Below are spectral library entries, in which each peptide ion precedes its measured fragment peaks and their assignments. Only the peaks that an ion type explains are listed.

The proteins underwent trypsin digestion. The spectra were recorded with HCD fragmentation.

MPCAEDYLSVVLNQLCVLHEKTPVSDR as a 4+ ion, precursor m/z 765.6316
peak_mz = 159.112 | abundance = 124 | assignment = int(SV-CO); peak_mz = 175.119 | abundance = 363 | assignment = y1; peak_mz = 183.113 | abundance = 109 | assignment = int(LS-H2O); peak_mz = 187.108 | abundance = 111 | assignment = int(SV); peak_mz = 201.123 | abundance = 95 | assignment = int(LS); peak_mz = 243.108 | abundance = 230 | assignment = int(NQ)
peak_mz = 356.193 | abundance = 102 | assignment = int(LNQ); peak_mz = 401.148 | abundance = 185 | assignment = int(PCAE); peak_mz = 516.173 | abundance = 265 | assignment = int(PCAED); peak_mz = 573.299 | abundance = 400 | assignment = y5; peak_mz = 580.300 | abundance = 114 | assignment = y15(3+); peak_mz = 591.316 | abundance = 105 | assignment = y10(2+)
peak_mz = 617.996 | abundance = 142 | assignment = y16(3+); peak_mz = 640.849 | abundance = 106 | assignment = y11(2+); peak_mz = 641.353 | abundance = 123 | assignment = y11(2+)+i; peak_mz = 647.218 | abundance = 205 | assignment = b6; peak_mz = 651.021 | abundance = 96 | assignment = y17(3+); peak_mz = 651.352 | abundance = 177 | assignment = y17(3+)+i
peak_mz = 674.346 | abundance = 197 | assignment = y6; peak_mz = 679.235 | abundance = 91 | assignment = int(PCAEDY); peak_mz = 692.356 | abundance = 347 | assignment = y12(2+); peak_mz = 748.898 | abundance = 483 | assignment = y13(2+); peak_mz = 761.375 | abundance = 365 | assignment = p-NH3(4+); peak_mz = 802.439 | abundance = 366 | assignment = y7
peak_mz = 804.414 | abundance = 165 | assignment = y14-NH3(2+); peak_mz = 810.278 | abundance = 320 | assignment = b7; peak_mz = 812.926 | abundance = 242 | assignment = y14(2+); peak_mz = 869.947 | abundance = 999 | assignment = y15(2+); peak_mz = 917.979 | abundance = 180 | assignment = y16-NH3(2+); peak_mz = 923.364 | abundance = 113 | assignment = b8
peak_mz = 926.491 | abundance = 797 | assignment = y16(2+); peak_mz = 931.484 | abundance = 289 | assignment = y8; peak_mz = 976.024 | abundance = 303 | assignment = y17(2+); peak_mz = 976.528 | abundance = 453 | assignment = y17(2+)+i; peak_mz = 992.384 | abundance = 497 | assignment = b9-H2O; peak_mz = 1010.394 | abundance = 165 | assignment = b9
peak_mz = 1068.545 | abundance = 444 | assignment = y9; peak_mz = 1069.076 | abundance = 98 | assignment = y19(2+); peak_mz = 1091.452 | abundance = 185 | assignment = b10-H2O; peak_mz = 1109.465 | abundance = 169 | assignment = b10; peak_mz = 1181.616 | abundance = 142 | assignment = y10; peak_mz = 1208.529 | abundance = 185 | assignment = b11
peak_mz = 1280.692 | abundance = 119 | assignment = y11; peak_mz = 1383.699 | abundance = 190 | assignment = y12
Confidence: 95%

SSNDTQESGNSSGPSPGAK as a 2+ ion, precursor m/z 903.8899
peak_mz = 155.081 | abundance = 67 | assignment = int(GP); peak_mz = 175.071 | abundance = 130 | assignment = b2; peak_mz = 218.150 | abundance = 89 | assignment = y2; peak_mz = 226.118 | abundance = 108 | assignment = int(PGA); peak_mz = 230.077 | abundance = 92 | assignment = int(ND); peak_mz = 230.114 | abundance = 57 | assignment = int(TQ)
peak_mz = 275.171 | abundance = 118 | assignment = y3; peak_mz = 317.109 | abundance = 49 | assignment = int(SND); peak_mz = 359.155 | abundance = 50 | assignment = int(TQE); peak_mz = 372.224 | abundance = 999 | assignment = y4; peak_mz = 386.130 | abundance = 68 | assignment = b4-H2O; peak_mz = 404.141 | abundance = 140 | assignment = b4
peak_mz = 505.187 | abundance = 136 | assignment = b5; peak_mz = 556.310 | abundance = 194 | assignment = y6; peak_mz = 613.331 | abundance = 353 | assignment = y7; peak_mz = 615.233 | abundance = 52 | assignment = b6-H2O; peak_mz = 633.246 | abundance = 82 | assignment = b6; peak_mz = 700.360 | abundance = 196 | assignment = y8
peak_mz = 744.278 | abundance = 49 | assignment = b7-H2O; peak_mz = 762.290 | abundance = 158 | assignment = b7; peak_mz = 787.392 | abundance = 196 | assignment = y9; peak_mz = 816.857 | abundance = 56 | assignment = y17(2+); peak_mz = 849.327 | abundance = 79 | assignment = b8; peak_mz = 894.881 | abundance = 240 | assignment = p-H2O(2+)
peak_mz = 895.380 | abundance = 326 | assignment = p-NH3(2+); peak_mz = 901.436 | abundance = 97 | assignment = y10; peak_mz = 940.439 | abundance = 52 | assignment = y11-H2O; peak_mz = 958.455 | abundance = 364 | assignment = y11; peak_mz = 1045.489 | abundance = 572 | assignment = y12; peak_mz = 1156.529 | abundance = 70 | assignment = y13-H2O
peak_mz = 1174.529 | abundance = 524 | assignment = y13; peak_mz = 1285.572 | abundance = 92 | assignment = y14-NH3; peak_mz = 1302.592 | abundance = 242 | assignment = y14; peak_mz = 1403.650 | abundance = 118 | assignment = y15; peak_mz = 1435.556 | abundance = 82 | assignment = b15; peak_mz = 1518.665 | abundance = 62 | assignment = y16
Confidence: 99%

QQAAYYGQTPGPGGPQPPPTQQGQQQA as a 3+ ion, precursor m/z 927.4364
peak_mz = 155.081 | abundance = 75 | assignment = int(PG); peak_mz = 186.087 | abundance = 74 | assignment = int(GQ); peak_mz = 200.102 | abundance = 207 | assignment = y2-H2O; peak_mz = 201.086 | abundance = 141 | assignment = y2-NH3; peak_mz = 212.102 | abundance = 95 | assignment = int(GPG); peak_mz = 218.113 | abundance = 192 | assignment = y2
peak_mz = 226.118 | abundance = 140 | assignment = int(PQ); peak_mz = 239.113 | abundance = 77 | assignment = b2-H2O; peak_mz = 240.097 | abundance = 230 | assignment = b2-NH3; peak_mz = 257.124 | abundance = 168 | assignment = b2; peak_mz = 311.134 | abundance = 213 | assignment = b3-NH3; peak_mz = 314.146 | abundance = 64 | assignment = int(QQG)
peak_mz = 328.160 | abundance = 172 | assignment = b3; peak_mz = 329.144 | abundance = 64 | assignment = y3-NH3; peak_mz = 346.171 | abundance = 120 | assignment = y3; peak_mz = 366.175 | abundance = 141 | assignment = int(PGPGG); peak_mz = 381.187 | abundance = 80 | assignment = b4-H2O; peak_mz = 382.170 | abundance = 195 | assignment = b4-NH3
peak_mz = 399.197 | abundance = 80 | assignment = b4; peak_mz = 437.214 | abundance = 138 | assignment = int(PGGPQ); peak_mz = 521.272 | abundance = 86 | assignment = int(PPPTQ); peak_mz = 545.234 | abundance = 100 | assignment = b5-NH3; peak_mz = 562.263 | abundance = 139 | assignment = b5; peak_mz = 649.329 | abundance = 97 | assignment = int(PPPTQQ)
peak_mz = 659.310 | abundance = 92 | assignment = y6; peak_mz = 725.322 | abundance = 130 | assignment = b6; peak_mz = 910.400 | abundance = 135 | assignment = b8; peak_mz = 985.468 | abundance = 81 | assignment = y9; peak_mz = 993.441 | abundance = 153 | assignment = b9-H2O; peak_mz = 994.432 | abundance = 131 | assignment = b9-NH3
peak_mz = 1011.448 | abundance = 412 | assignment = b9; peak_mz = 1082.521 | abundance = 201 | assignment = y10; peak_mz = 1162.548 | abundance = 140 | assignment = y11-NH3; peak_mz = 1165.524 | abundance = 59 | assignment = b11; peak_mz = 1179.571 | abundance = 999 | assignment = y11; peak_mz = 1319.606 | abundance = 59 | assignment = b13
peak_mz = 1376.621 | abundance = 72 | assignment = b14; peak_mz = 1601.729 | abundance = 166 | assignment = b16
Confidence: 99%